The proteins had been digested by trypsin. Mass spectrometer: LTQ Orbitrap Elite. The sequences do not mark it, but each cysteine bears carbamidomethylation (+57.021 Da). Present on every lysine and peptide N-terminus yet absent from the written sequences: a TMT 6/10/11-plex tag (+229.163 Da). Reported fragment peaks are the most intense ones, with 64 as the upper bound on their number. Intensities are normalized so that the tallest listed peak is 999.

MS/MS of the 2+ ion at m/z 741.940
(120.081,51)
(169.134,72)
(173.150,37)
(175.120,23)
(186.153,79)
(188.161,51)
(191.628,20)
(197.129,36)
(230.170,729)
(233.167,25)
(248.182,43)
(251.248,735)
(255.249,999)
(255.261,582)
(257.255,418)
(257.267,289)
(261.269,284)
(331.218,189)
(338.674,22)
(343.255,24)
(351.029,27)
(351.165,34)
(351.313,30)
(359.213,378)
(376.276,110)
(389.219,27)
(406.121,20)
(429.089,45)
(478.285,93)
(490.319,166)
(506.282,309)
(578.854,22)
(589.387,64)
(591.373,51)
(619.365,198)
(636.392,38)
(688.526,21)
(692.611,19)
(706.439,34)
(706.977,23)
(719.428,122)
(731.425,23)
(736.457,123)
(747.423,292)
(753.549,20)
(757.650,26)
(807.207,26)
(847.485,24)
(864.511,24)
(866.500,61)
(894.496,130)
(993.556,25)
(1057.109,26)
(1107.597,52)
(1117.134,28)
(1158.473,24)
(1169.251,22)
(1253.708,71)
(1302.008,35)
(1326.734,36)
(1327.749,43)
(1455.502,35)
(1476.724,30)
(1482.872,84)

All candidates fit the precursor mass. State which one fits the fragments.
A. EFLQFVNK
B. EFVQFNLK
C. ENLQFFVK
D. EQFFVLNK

A fits best. In terms of matched b and y ions, the counts are 12 for A, 4 for B, 3 for C and 5 for D.

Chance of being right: 0.99
Ion assignments: 120.081 imm. F | 230.170 tag ion | 331.218 a1 | 359.213 b1 | 376.276 y1 | 389.219 int(FLQ) | 478.285 a2 | 490.319 y2 | 506.282 b2 | 589.387 y3 | 591.373 a3 | 619.365 b3 | 719.428 y4-NH3 | 736.457 y4 | 747.423 b4 | 847.485 y5-NH3 | 864.511 y5 | 866.500 a5 | 894.496 b5 | 993.556 b6 | 1107.597 b7 | 1482.872 precursor